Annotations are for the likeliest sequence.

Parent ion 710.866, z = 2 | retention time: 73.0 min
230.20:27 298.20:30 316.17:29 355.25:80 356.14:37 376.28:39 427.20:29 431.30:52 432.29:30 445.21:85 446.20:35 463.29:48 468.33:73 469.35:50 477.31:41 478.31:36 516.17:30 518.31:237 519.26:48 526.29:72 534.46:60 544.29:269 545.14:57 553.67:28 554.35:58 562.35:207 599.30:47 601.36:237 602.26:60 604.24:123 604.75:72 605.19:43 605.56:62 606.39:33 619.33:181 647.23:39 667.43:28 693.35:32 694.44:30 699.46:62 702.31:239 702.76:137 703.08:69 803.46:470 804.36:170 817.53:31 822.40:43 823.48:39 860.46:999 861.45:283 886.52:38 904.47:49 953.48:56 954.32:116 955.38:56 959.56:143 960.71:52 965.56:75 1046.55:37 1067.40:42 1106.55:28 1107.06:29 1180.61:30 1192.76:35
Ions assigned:
ion	m/z
y2-H2O	230.20
b4	355.25
y4	376.28
b5	468.33
y5	477.31
b6	599.30
p-NH3++	702.76
y8	822.40
y9	953.48
Putative IDs:
#1 GAIILMDTETGATK	90%
Molecular formula: C60H105N15O22S
Theoretical neutral mass: 1419.7279 Da
Intensity explained: 9%
Bond coverage: 5 of 13
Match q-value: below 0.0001
From protein: Vacuolar import/degradation Vid27 C-terminal domain-containing protein (AB1Y20_023467, A0AB34JGH0)
Protein positions: 85-98
Species: Prymnesium parvum

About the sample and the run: Organism(s): Prymnesium parvum. Conditions of this sample: strain: 12B1; material: lyophilized cell pellet; extract: tryptic peptides (urea/SDS lysate). Cleaved with trypsin. Instrument and fragmentation method: Orbitrap Fusion, CID. MS2 resolution: low (0.5 m/z tolerance).